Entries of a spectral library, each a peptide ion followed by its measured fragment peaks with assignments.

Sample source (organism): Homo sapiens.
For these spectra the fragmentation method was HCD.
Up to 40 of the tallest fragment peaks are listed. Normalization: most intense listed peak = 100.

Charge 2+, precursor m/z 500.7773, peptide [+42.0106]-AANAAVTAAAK
120.081 : 14.1
129.103 : 14.8 <y1-H2O>
136.066 : 5.6
136.076 : 100.0
158.093 : 6.2
175.119 : 21.1
177.103 : 29.4
185.092 : 15.1 <b2>
185.165 : 26.6
186.087 : 36.1
200.140 : 11.7 <y2-H2O>
205.097 : 6.9
212.103 : 12.2
213.160 : 16.2
218.150 : 12.8 <y2>
244.130 : 5.4 <internal TAA>
257.125 : 5.4 <internal ANA>
280.081 : 5.4
283.141 : 21.1
284.008 : 6.0
289.187 : 4.8 <y3>
297.108 : 58.8
299.135 : 30.8 <b3>
311.135 : 4.8
315.166 : 5.4 <internal TAAA>
360.224 : 5.0 <y4>
370.173 : 24.6 <b4>
447.224 : 5.2
461.273 : 34.0 <y5>
560.341 : 55.8 <y6>
631.378 : 49.0 <y7>
673.363 : 6.5
702.417 : 37.0 <y8>
707.155 : 4.8
772.432 : 12.9
773.412 : 4.8
787.402 : 27.3
799.433 : 13.1 <y9-NH3>
816.458 : 11.6 <y9>
870.473 : 6.7 <y10-NH3>
Match confidence: 99%

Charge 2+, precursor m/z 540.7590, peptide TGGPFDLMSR
104.053 : 9.9 <imm M>
110.071 : 64.8
120.081 : 92.4 <imm F>
127.087 : 34.1 <internal GP-CO>
129.102 : 30.6
130.086 : 16.4
131.081 : 19.4 <a2>
136.076 : 42.3
143.118 : 11.1
147.113 : 27.2
155.081 : 31.1 <internal GP>
159.076 : 52.5 <b2>
159.092 : 13.8
167.092 : 11.2
174.055 : 12.3
175.119 : 36.9 <y1>
187.071 : 12.3
198.059 : 12.1
199.180 : 14.4
201.123 : 17.2
215.139 : 10.2
216.098 : 21.9 <b3>
217.133 : 34.2
245.127 : 16.7 <y2-NH3>
262.151 : 25.8 <y2>
267.107 : 10.3
294.180 : 13.2
312.191 : 20.5
360.154 : 16.0 <internal PFD>
393.191 : 38.2 <y3>
417.177 : 11.7 <internal GPFD>
433.215 : 66.8 <y7(2+)>
506.275 : 64.8 <y4>
621.302 : 100.0 <y5>
648.298 : 10.1
768.371 : 87.3 <y6>
788.425 : 10.9
865.422 : 34.1 <y7>
922.445 : 32.4 <y8>
979.466 : 28.0 <y9>
Match confidence: 99%